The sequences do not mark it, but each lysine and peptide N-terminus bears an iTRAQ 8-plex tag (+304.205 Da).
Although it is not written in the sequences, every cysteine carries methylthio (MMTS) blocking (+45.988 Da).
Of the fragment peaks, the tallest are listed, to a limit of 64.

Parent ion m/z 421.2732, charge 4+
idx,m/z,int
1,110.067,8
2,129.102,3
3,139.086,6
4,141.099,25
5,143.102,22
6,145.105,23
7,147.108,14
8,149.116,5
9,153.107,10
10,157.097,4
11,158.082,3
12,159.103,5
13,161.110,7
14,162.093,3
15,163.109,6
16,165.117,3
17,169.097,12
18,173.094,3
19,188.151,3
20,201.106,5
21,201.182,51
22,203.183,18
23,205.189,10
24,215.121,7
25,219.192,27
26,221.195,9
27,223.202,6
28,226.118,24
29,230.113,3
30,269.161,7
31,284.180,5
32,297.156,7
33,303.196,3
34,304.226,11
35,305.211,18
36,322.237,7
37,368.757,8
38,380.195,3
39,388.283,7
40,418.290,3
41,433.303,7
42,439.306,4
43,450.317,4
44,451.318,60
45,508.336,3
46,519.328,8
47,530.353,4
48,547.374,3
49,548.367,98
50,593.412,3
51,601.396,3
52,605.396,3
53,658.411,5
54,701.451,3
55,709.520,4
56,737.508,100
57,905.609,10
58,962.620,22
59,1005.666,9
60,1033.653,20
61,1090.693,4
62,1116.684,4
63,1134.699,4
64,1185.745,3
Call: KPAGATPK [0.99]
Molecular formula: C55[13C]21H132N19[15N]3O19
Monoisotopic mass: 1681.0655 Da
Error: -1.1 ppm
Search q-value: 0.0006
Source protein: Histone H1.5 (H1-5, P16401)
Protein positions: 133-140
Measured neutral mass: 1681.064 Da
Residues whose order the peaks leave open: P2-G4
Labelled peaks:
  451.32 y1
  548.37 y2
  737.51 b1
  962.62 b4
  1033.65 b5
  1134.70 b6
  433.30 y1-H2O
  530.35 y2-H2O
  1116.68 b6-H2O
  709.52 a1
  1005.67 a5
  169.10 internal-PA
  226.12 internal-PAG
  230.11 internal-GAT
  297.16 internal-PAGA
  305.21 cleaved tag

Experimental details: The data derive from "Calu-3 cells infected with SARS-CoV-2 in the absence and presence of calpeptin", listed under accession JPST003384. In terms of species, the sample is from Homo sapiens. Experimental condition: strain: Calu-3; material: cells. Digestion: trypsin. Measured on TripleTOF 5600.